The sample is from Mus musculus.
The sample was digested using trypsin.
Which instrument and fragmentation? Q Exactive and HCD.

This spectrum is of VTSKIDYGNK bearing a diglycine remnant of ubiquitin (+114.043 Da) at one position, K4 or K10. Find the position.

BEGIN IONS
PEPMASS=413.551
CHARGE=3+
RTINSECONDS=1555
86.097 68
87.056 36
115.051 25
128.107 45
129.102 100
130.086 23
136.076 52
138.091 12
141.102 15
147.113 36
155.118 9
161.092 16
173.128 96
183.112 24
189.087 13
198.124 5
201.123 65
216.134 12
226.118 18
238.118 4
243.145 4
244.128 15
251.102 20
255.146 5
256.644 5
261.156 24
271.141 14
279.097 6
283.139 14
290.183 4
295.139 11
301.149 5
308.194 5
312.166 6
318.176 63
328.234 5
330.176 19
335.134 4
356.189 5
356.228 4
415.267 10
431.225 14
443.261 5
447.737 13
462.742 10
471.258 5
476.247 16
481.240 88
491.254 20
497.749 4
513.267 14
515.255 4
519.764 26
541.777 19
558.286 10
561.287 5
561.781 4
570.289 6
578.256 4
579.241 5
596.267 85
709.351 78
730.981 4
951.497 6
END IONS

The location is K4: VTSK[+114.0429]IDYGNK. What is seen for y3 at 318.176, y5 at 596.267 and y6 at 709.351 fits K4 and does not fit K10.

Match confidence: 99%
Fragment ions: 86.097 Imm-L/I | 87.056 Imm-N | 129.102 y1-H2O | 130.086 y1-NH3 | 136.076 Imm-Y | 147.113 y1 | 161.092 int. TS-CO | 173.128 a2 | 183.112 b2-H2O | 189.087 int. TS | 201.123 b2 | 243.145 y2-H2O | 244.128 y2-NH3 | 251.102 int. DY-CO | 256.644 b4-H2O(2+) | 261.156 y2 | 279.097 int. DY | 301.149 y3-NH3 | 312.166 int. SK[+114.0429]-H2O | 318.176 y3 | 328.234 int. K[+114.0429]I-CO | 330.176 int. SK[+114.0429] | 335.134 int. YGN | 356.228 int. K[+114.0429]I | 431.225 int. TSK[+114.0429] | 443.261 int. SK[+114.0429]I | 471.258 int. K[+114.0429]ID | 476.247 y7(2+) | 481.240 y4 | 513.267 b4-NH3 | 519.764 y8(2+) | 558.286 int. SK[+114.0429]ID | 561.287 y9-H2O(2+) | 570.289 y9(2+) | 578.256 y5-H2O | 579.241 y5-NH3 | 596.267 y5 | 709.351 y6 | 951.497 y7